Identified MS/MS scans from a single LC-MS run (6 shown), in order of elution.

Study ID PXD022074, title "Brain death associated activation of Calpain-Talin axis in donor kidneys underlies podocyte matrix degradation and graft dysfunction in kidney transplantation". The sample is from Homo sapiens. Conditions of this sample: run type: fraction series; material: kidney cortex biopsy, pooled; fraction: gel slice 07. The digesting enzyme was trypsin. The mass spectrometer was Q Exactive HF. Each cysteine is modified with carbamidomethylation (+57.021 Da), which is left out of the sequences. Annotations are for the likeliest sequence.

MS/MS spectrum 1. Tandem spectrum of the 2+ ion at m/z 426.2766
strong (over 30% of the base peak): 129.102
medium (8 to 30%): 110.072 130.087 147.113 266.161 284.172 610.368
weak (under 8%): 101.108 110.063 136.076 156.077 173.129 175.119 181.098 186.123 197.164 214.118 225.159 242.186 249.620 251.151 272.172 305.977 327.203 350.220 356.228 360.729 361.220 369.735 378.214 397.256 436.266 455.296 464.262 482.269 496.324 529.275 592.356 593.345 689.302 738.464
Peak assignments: 147.113 = y1+ +K, 284.172 = y2+ +H, 397.256 = y3+ +I, 496.324 = y4+ +V, 610.368 = y5+ +N, 738.464 = y6+ +K, 369.735 = y6++, 242.186 = b2+ +LK, 356.228 = b3+ +N, 455.296 = b4+ +V, 129.102 = y1-H2O+, 130.087 = y1-NH3+, 266.161 = y2-H2O+, 593.345 = y5-NH3+, 361.220 = y6-NH3++, 225.159 = b2-NH3+, 186.123 = internal-NV-CO, 214.118 = internal-NV, 251.151 = internal-IH, 327.203 = internal-NVI, 350.220 = internal-VIH, 464.262 = internal-NVIH, 101.108 = K immonium, 110.072 = H immonium
Top hit: LKNVIHK
Estimated probability: 99%

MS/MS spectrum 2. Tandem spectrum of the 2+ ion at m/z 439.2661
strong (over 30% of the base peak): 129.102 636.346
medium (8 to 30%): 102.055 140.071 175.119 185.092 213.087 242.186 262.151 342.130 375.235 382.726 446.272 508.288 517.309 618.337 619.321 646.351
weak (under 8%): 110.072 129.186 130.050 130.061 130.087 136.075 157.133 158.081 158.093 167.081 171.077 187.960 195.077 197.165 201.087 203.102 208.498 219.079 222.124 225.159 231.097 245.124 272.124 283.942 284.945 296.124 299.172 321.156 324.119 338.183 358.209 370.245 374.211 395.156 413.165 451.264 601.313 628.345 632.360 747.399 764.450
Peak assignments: 175.119 = y1+ +R, 338.183 = y2+ +Y, 451.264 = y3+ +L, 508.288 = y4+ +G, 636.346 = y5+ +Q, 764.450 = y6+ +K, 382.726 = y6++, 242.186 = b2+ +LK, 370.245 = b3+ +Q, 158.093 = y1-NH3+, 321.156 = y2-NH3+, 619.321 = y5-NH3+, 374.211 = y6-NH3++, 225.159 = b2-NH3+, 299.172 = internal-QGL, 136.075 = Y immonium
Top hit: LKQGLYR
Estimated probability: 99%
Likely co-fragmented peptide: ETEAALSR/2 at m/z 438.72, with 231.097 = b2+, 262.151 = y2+, 375.235 = y3+, 446.272 = y4+, 517.309 = y5+, 646.351 = y6+, 747.399 = y7+

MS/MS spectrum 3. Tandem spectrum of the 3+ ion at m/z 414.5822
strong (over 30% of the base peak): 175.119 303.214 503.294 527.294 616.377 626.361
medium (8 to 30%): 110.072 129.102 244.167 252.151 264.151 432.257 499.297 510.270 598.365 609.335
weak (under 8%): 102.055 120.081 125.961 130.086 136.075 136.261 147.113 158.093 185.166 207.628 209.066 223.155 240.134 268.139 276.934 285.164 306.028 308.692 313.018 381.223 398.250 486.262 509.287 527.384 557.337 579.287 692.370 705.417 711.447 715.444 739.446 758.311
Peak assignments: 175.119 = y1+ +R, 303.214 = y2+ +K, 432.257 = y3+ +E, 503.294 = y4+ +A, 252.151 = y4++, 616.377 = y5+ +I, 308.692 = y5++, 715.444 = y6+ +V, 557.337 = y9++ +RLE, 285.164 = b2+ +QR, 398.250 = b3+ +L, 527.294 = b4+ +E, 264.151 = b4++, 626.361 = b5+ +V, 739.446 = b6+ +I, 158.093 = y1-NH3+, 207.628 = y3-H2O++, 486.262 = y4-NH3+, 598.365 = y5-H2O+, 268.139 = b2-NH3+, 381.223 = b3-NH3+, 509.287 = b4-H2O+, 510.270 = b4-NH3+, 609.335 = b5-NH3+, 499.297 = a4+, 711.447 = a6+, 102.055 = E immonium
Top hit: QRLEVIAEKR
Estimated probability: 99%

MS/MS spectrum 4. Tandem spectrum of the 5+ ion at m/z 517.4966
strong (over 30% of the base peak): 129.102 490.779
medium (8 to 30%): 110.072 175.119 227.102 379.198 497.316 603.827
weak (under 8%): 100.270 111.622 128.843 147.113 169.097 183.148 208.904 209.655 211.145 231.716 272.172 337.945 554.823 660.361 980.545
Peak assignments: 175.119 = y1+ +R, 272.172 = y2+ +P, 497.316 = y4+ +PK, 980.545 = y8+, 490.779 = y8++, 603.827 = y10++ +PE, 660.361 = y11++ +L
Top hit: LKPATDKDGKPLLPEPEEKPKPR
Estimated probability: 90%

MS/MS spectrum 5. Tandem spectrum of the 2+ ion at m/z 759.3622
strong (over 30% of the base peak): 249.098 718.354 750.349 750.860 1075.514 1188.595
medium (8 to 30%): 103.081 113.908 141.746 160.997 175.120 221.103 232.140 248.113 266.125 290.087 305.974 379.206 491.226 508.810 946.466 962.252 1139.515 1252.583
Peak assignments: 175.120 = y1+ +R, 232.140 = y2+ +G, 1139.515 = y10+, 1252.583 = y11+ +I, 266.125 = b2+ +QH, 379.206 = b3+ +I, 1075.514 = y10-CH4SO+, 1188.595 = y11-CH4SO+, 248.113 = b2-H2O+, 249.098 = b2-NH3+, 491.226 = b4-NH3+, 750.349 = p-H2O++, 750.860 = p-NH3++
Top hit: QHIEM(+15.99)STTGWVGR
Estimated probability: 90%

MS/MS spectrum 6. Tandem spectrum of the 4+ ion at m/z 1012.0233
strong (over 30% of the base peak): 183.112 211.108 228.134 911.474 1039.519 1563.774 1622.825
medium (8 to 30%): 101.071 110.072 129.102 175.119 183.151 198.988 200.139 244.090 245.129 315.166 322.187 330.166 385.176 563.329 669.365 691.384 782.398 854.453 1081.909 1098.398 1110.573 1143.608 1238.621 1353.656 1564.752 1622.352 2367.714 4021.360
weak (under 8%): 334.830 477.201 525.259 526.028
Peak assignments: 175.119 = y1+ +R, 322.187 = y2+ +F, 563.329 = y4+ +QL, 691.384 = y5+ +Q, 854.453 = y6+ +Y, 911.474 = y7+ +G, 1039.519 = y8+ +Q, 1110.573 = y9+ +A, 1238.621 = y10+ +Q, 1353.656 = y11+ +D, 1563.774 = y13+ +PL, 782.398 = y13++, 1622.352 = y27++, 1081.909 = y27+++, 228.134 = b2+ +LN, 315.166 = b3+ +S, 211.108 = b2-NH3+, 385.176 = b4-NH3+, 200.139 = a2+, 245.129 = internal-PF, 330.166 = internal-SEL, 669.365 = internal-PFVPLD, 101.071 = Q immonium, 110.072 = H immonium
Top hit: LNSSSELAPITWKEFANIHPFVPLDQAQGYQQLFR
Estimated probability: 90%